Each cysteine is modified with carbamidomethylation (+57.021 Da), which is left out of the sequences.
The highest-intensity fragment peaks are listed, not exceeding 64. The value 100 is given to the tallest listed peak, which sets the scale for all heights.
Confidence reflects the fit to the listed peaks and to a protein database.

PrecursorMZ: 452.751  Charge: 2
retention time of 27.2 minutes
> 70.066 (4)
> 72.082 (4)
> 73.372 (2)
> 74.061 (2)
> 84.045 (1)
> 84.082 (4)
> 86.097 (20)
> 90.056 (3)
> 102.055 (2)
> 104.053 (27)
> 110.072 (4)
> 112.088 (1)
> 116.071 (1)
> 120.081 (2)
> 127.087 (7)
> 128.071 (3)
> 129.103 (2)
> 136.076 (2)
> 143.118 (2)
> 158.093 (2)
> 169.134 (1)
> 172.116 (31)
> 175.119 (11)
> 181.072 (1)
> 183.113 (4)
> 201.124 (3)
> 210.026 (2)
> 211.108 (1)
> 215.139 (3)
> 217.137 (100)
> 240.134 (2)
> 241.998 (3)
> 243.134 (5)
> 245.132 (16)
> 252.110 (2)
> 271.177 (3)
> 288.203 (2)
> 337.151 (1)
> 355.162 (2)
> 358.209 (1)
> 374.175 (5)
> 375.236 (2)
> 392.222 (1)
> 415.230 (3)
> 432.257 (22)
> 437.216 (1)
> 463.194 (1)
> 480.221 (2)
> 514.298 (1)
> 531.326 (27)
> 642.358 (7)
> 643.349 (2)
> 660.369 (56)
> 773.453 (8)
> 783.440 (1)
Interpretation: MIEVGSLR [99%]
Monoisotopic mass: 903.4848 Da
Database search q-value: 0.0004
From protein: Ammonia monooxygenase, subunit A (amoA, A0A0S4KUL9)
Precursor neutral mass: 903.487 Da
What each peak is:
175.119: y1
288.203: y2
375.236: y3
432.257: y4
531.326: y5
660.369: y6
773.453: y7
245.132: b2
374.175: b3
158.093: y1-NH3
271.177: y2-NH3
358.209: y3-NH3
415.230: y4-NH3
514.298: y5-NH3
642.358: y6-H2O
643.349: y6-NH3
217.137: a2
183.113: internal SL-H2O
201.124: internal SL
215.139: internal IE-CO
243.134: internal IE
72.082: imm(V)
84.045: imm(E-H2O)
86.097: imm(L/I)
102.055: imm(E)
104.053: imm(M)
112.088: imm(R-NH3)

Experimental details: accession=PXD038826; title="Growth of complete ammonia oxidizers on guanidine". Taxon: Candidatus Nitrospira inopinata. Proteomics of the comammox bacterium Nitrospira inopinata grown on guanidine or ammonium as sole substrate. The design compares protein expression between the two substrate treatments, with replicate cultures. Proteins were cut into peptides with trypsin. Run on Q Exactive HF, fragmented with HCD.